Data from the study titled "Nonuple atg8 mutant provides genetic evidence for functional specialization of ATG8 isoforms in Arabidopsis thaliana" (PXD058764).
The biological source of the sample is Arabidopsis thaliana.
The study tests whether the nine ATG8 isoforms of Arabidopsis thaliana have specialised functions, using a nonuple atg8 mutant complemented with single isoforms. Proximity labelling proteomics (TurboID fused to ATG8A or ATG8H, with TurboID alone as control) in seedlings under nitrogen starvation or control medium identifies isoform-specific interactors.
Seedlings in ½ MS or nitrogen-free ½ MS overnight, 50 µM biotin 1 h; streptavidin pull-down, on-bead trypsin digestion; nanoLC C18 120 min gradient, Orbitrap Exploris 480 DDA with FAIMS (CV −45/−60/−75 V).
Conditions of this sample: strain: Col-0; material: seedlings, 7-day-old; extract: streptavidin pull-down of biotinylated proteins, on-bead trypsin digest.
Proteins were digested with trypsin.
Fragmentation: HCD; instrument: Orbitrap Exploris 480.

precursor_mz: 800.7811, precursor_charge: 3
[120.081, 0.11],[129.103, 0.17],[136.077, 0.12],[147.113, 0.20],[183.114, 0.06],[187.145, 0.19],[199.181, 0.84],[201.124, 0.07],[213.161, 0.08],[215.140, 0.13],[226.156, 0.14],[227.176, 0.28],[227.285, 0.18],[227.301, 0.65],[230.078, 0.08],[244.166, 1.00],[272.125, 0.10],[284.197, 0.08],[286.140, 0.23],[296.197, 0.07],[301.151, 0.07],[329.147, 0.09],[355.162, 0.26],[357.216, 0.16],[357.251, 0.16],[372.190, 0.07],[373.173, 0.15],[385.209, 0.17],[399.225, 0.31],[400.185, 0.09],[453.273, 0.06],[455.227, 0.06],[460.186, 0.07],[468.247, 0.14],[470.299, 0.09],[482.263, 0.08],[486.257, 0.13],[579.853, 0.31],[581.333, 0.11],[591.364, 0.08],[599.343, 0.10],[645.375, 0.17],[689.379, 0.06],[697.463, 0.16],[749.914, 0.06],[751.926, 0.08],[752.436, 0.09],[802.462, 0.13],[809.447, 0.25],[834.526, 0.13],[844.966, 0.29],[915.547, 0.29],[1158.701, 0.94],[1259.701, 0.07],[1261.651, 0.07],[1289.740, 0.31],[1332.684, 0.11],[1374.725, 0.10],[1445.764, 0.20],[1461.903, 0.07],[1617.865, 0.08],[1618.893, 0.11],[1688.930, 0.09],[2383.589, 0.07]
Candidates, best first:
#1 LLGDVTIANGGVMPNIHNLLLPK as its M+1 isotope (confidence 0.90)
Mods: none; Formula: C108H183N29O30S; Matched intensity: 58%; Cleavages seen: 12 of 22; Observed mass: 2399.321 Da (M+1 peak)
Annotated peaks:
129.103	y1-H2O
147.113	y1
183.114	int(VT-H2O)
187.145	int(TI-CO)
199.181	a2
201.124	int(VT)
215.140	int(TI)
226.156	y2-H2O
227.176	b2
244.166	y2
272.125	int(GDV)
284.197	b3
286.140	int(LGD)
357.251	y3
373.173	int(GDVT)
385.209	int(LGDV)
399.225	b4
579.853	y10^2+
581.333	b6-H2O
599.343	b6
645.375	y11^2+
689.379	int(PNIHNL)
697.463	y6
751.926	y14^2+
834.526	y7
1158.701	y10
1289.740	y11